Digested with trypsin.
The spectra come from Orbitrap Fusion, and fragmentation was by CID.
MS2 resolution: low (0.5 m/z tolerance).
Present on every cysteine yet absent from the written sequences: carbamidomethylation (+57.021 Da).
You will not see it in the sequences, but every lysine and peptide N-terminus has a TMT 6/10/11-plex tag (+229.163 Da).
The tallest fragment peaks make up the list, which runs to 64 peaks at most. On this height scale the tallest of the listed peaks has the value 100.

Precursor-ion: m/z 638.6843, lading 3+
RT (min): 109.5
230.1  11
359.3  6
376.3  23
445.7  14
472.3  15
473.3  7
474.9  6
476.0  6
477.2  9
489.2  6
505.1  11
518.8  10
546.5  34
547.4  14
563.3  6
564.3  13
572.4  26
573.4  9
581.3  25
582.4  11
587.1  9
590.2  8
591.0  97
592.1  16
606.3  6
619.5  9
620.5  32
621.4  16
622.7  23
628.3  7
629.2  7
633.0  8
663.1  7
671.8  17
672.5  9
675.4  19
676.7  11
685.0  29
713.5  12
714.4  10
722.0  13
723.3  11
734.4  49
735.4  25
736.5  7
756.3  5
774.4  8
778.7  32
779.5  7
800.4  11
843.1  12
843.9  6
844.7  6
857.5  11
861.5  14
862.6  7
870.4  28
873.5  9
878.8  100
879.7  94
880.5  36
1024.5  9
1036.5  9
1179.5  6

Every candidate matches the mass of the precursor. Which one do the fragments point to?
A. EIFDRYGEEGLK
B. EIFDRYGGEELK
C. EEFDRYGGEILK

EIFDRYGEEGLK, choice A. Count of matched b and y ions: 17 for A, 13 for B and 9 for C.

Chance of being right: 0.99
Ions assigned: 591.0 y8(2+), 734.4 b4, 546.5 y3, 620.5 b8(2+), 778.7 y11(2+), 685.0 b9(2+), 735.4 b4 13C, 376.3 y1, 675.4 y4, 472.3 b2, 445.7 b5(2+), 547.4 y3 13C, 861.5 y6, 722.0 y10(2+), 713.5 b10(2+), 619.5 b3, 873.5 b5-NH3, 1024.5 y7, 633.0 p-H2O(3+), 862.6 y6 13C